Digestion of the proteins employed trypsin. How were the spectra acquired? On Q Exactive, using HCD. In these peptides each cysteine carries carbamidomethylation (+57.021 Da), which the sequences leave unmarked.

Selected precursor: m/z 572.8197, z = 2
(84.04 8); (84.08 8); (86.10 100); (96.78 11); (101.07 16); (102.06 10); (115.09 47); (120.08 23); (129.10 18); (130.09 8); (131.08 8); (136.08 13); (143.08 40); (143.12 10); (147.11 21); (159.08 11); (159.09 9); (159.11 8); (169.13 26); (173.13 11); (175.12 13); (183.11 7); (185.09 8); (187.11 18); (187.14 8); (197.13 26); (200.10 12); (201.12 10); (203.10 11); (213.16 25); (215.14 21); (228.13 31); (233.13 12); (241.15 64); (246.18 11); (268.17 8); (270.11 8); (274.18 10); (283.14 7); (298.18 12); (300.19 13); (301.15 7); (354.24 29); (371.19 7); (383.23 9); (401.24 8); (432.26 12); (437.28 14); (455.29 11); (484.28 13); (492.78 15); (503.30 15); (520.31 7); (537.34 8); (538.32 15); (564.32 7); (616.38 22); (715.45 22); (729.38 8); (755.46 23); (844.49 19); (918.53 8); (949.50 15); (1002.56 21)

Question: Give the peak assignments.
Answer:
147.11: y(1) +K
246.18: y(2) +V
432.26: y(3) +W
503.30: y(4) +A
616.38: y(5) +L
715.45: y(6) +V
844.49: y(7) +E
1002.56: y(9) +GT
143.08: b(2) +AA
200.10: b(3) +G
301.15: b(4) +T
129.10: y(1)-H2O
130.09: y(1)-NH3
492.78: y(9)-H2O^2+
283.14: b(4)-H2O
115.09: a(2)
84.04: Imm-E-H2O
84.08: Imm-K-NH3
86.10: Imm-L/I
102.06: Imm-E
159.09: Imm-W

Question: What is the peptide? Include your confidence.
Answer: AAGTEVLAWVK [99%]

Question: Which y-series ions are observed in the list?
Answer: y1, y2, y3, y4, y5, y6, y7 and y9.

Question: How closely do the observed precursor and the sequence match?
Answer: Since the calculated m/z is 572.8217, the error works out to -3.5 ppm.